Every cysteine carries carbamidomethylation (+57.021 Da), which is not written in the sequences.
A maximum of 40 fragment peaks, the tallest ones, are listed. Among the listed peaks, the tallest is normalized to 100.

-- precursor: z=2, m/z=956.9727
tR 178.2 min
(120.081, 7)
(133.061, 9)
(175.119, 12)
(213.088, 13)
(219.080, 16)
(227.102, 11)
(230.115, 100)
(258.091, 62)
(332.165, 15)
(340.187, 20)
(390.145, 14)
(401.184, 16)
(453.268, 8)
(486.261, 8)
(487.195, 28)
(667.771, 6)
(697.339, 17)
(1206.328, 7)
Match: M(+15.99)ALSLPELLEDVVPCPN
Reliability: probable
Bond coverage: 6 of 16
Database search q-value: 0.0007
From protein: Aspartate carbamoyltransferase regulatory chain (pyrI, B4F2M1)
Residues: 95-111
Taxon: Proteus mirabilis
Order not fixed by the main ion series: M1-A2, S4-V13
Annotation:
133.06: y1
213.09: y2-NH3
219.08: b2
227.10: PE internal
230.12: y2
258.09: PC internal
332.17: b3
340.19: LPE internal
390.15: y3
401.18: b4-H2O
453.27: LPEL internal
487.20: y4
697.34: PELLED internal

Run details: Species in the dataset: Candida albicans and Proteus mirabilis HI4320. Recorded for this sample: strain: HI4320; medium: KBM cell culture medium; treatment: none (unconditioned medium); time: 5 h. Peptides were produced with trypsin as the protease. MS instrument: Q Exactive HF.